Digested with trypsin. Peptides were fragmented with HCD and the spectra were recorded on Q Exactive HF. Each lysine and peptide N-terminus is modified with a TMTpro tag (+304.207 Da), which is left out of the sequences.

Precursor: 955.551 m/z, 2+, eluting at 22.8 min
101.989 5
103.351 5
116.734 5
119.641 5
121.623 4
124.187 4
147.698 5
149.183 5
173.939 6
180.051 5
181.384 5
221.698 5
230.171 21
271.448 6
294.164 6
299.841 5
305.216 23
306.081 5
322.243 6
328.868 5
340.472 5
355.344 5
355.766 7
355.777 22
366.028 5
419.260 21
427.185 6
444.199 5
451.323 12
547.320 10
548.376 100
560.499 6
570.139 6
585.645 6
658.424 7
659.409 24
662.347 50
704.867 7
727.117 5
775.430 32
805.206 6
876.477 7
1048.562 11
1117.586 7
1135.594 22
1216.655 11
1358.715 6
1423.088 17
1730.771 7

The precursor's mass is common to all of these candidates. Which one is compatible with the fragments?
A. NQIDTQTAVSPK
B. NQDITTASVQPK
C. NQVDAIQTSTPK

Final answer: B, NQDITTASVQPK. Matched ions (b and y): 6 for A, 9 for B and 4 for C.

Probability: 99%
Ion assignments: y_1 (451.32) | y_2 (548.38) | b_1 (419.26) | b_2 (547.32) | b_3 (662.35) | b_4 (775.43) | b_5 (876.48) | b_7 (1048.56) | b_8 (1135.59) | y_3-H2O (658.42) | y_3-NH3 (659.41) | b_8-H2O (1117.59) | b_9-H2O (1216.66) | cleaved tag (305.22)